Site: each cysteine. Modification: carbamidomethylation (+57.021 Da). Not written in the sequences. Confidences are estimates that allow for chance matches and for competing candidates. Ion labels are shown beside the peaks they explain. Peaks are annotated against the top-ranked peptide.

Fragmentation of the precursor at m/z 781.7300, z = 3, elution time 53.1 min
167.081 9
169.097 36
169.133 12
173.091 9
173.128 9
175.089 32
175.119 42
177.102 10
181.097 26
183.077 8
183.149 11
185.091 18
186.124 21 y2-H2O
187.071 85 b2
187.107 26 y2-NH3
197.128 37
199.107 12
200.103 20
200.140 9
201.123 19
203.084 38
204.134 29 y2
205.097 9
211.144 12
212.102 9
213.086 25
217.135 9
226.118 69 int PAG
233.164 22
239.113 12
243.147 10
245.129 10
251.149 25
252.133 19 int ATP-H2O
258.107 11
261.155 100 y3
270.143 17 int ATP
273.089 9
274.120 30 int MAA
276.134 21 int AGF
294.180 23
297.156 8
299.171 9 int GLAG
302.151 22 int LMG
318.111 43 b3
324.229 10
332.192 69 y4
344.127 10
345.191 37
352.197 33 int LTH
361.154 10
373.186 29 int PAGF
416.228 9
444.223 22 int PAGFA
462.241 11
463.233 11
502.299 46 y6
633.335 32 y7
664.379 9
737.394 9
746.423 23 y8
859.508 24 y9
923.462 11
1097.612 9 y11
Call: GEMAATPAGFAQ[Deamidated]LTHLLMGLAGGK
Probability: 85%
Competing matches: GEMAATPAGFAQLTHLLMGLAGGK at M+1, 5%
PTMs: deamidation on Q12
Formula: C103H167N27O31S2
Precursor error: -3.5 ppm
Bond coverage: 10 of 23
From protein: Protein deacetylase HDAC6 (HDAC6, Q9UBN7)
Position in protein: 354-377
Neutral mass: 2342.168 Da
Order not fixed by the main ion series: G1-E2, A4-L13, T14-H15, G19-L20, G23-K24

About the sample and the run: Taxonomy: Homo sapiens. Conditions of this sample: material: urinary exosomes. Protease used: trypsin. The spectra were recorded with HCD fragmentation.